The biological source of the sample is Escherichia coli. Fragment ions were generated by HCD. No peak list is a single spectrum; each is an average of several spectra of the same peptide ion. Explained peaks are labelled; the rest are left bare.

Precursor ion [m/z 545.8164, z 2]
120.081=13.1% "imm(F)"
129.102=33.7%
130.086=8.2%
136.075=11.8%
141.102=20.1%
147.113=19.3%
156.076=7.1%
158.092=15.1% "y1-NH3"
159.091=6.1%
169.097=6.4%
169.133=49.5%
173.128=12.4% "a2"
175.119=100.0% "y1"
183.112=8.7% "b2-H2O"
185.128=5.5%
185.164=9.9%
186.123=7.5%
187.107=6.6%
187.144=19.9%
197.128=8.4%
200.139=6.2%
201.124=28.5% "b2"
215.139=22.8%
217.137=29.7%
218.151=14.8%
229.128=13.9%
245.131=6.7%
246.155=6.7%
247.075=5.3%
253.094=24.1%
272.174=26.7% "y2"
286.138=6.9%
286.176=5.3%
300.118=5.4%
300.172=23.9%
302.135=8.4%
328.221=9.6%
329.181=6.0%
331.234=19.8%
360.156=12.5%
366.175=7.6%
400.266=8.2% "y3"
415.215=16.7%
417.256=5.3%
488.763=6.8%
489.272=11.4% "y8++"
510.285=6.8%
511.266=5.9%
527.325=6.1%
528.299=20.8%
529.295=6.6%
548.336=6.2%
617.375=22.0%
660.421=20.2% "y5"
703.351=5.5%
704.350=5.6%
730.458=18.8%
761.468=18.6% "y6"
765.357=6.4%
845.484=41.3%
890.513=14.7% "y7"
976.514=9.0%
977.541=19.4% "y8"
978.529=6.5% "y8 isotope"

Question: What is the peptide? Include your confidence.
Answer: LSETLFKPR
Chance of being right: 99%

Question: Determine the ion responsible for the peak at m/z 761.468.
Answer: You are looking at y6 at m/z 761.468, which corresponds to the last 6 residues (TLFKPR), charge 1+.

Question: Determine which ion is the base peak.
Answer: m/z 175.119 is y1: the last residue (R), charge 1+.